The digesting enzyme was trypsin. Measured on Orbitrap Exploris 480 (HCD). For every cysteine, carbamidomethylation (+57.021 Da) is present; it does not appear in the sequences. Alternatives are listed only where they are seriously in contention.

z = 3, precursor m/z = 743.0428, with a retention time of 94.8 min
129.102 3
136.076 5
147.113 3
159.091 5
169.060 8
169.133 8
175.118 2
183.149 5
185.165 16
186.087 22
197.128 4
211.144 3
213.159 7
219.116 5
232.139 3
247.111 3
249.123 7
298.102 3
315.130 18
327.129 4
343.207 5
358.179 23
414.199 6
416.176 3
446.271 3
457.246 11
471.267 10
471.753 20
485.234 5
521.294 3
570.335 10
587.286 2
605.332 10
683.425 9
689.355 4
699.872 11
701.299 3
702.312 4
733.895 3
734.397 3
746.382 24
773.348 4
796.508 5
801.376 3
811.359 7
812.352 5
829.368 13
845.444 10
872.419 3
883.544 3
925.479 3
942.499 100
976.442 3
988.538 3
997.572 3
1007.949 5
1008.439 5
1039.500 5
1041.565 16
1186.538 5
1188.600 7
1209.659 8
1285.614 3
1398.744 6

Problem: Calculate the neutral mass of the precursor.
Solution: 2226.107 Da, which is the difference m/z − 1.00728 multiplied by 3.

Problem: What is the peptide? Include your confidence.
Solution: GQEVADTGAPIM(+15.99)VPVGNETLGR (99%)

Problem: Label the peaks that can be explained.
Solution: 169.06 is b2-NH3, 169.13 is int(VP-CO), 175.12 is y1, 183.15 is int(PI-CO), 186.09 is b2, 197.13 is int(VP), 211.14 is int(PI), 219.12 is int(M(+15.99)V-CO), 232.14 is y2, 247.11 is int(M(+15.99)V), 298.10 is b3-NH3, 315.13 is b3, 358.18 is int(PIM(+15.99)), 414.20 is b4, 446.27 is y4, 457.25 is int(PIM(+15.99)V), 471.75 is y9^2, 485.23 is b5, 689.36 is y6, 699.87 is y13^2, 746.38 is y7, 801.38 is a9, 811.36 is b9-H2O, 829.37 is b9, 845.44 is y8, 925.48 is y9-NH3, 942.50 is y9, 1039.50 is b11, 1041.57 is y10, 1186.54 is b12, 1188.60 is y11, 1285.61 is b13, 1398.74 is y13
Looks chimeric with: EFPDNSLIVGAPAR (2+), giving 343.21 is y3, 471.27 is y5, 570.34 is y6, 796.51 is y8, 997.57 is y10, 1209.66 is y12